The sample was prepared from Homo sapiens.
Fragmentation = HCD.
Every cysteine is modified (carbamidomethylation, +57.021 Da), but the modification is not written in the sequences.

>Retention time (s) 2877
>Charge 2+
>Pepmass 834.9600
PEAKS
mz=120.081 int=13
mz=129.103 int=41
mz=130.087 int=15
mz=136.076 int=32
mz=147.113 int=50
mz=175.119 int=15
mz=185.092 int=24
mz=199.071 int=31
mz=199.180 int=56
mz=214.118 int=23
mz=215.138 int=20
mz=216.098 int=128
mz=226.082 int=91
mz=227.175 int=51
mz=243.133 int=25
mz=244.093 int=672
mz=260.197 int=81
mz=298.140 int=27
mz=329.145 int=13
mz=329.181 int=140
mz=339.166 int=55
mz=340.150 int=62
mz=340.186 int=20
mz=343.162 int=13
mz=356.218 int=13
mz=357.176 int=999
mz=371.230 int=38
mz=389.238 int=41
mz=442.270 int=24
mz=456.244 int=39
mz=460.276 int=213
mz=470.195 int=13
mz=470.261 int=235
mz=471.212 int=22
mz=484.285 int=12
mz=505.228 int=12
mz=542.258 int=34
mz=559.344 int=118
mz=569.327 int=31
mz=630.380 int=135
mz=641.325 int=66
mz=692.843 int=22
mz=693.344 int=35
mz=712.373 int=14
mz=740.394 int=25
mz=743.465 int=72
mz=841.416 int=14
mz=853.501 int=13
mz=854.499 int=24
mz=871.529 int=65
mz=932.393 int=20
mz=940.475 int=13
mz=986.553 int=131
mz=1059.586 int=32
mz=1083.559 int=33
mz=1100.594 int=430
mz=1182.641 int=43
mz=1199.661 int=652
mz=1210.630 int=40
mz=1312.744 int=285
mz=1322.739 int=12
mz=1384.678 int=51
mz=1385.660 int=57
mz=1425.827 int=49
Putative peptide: NELIVNDQLAVAELK (confidence 99%)
Elemental formula: C73H125N19O25 | Error: -2.4 ppm | Intensity explained: 88% | Backbone bonds with an ion: 13 of 14 | Source protein: RWD domain-containing protein 2B (RWDD2B, P57060) | Residues: 54-68 | Order taken from the database: N1-E2
Interpreted peaks:
  357.176 b3+
  244.093 b2+
  1199.661 y11+
  1100.594 y10+
  1312.744 y12+
  470.261 b4+
  460.276 y4+
  329.181 a3+
  630.380 y6+
  986.553 y9+
  216.098 a2+
  559.344 y5+
  226.082 b2-H2O+
  260.197 y2+
  743.465 y7+
  871.529 y8+
  340.150 b3-NH3+
  199.180 int. LI-CO
  339.166 b3-H2O+
  227.175 int. LI
  147.113 y1+
  1425.827 y13+
  1182.641 y11-NH3+
  389.238 y3+
  129.103 y1-H2O+
  371.230 y3-H2O+
  1083.559 y10-NH3+
  569.327 b5+
  243.133 int. EL
  854.499 y8-NH3+
  442.270 y4-H2O+
  214.118 int. VN
  215.138 int. EL-CO
  130.087 y1-NH3+
  356.218 int. ELI
  329.145 int. VND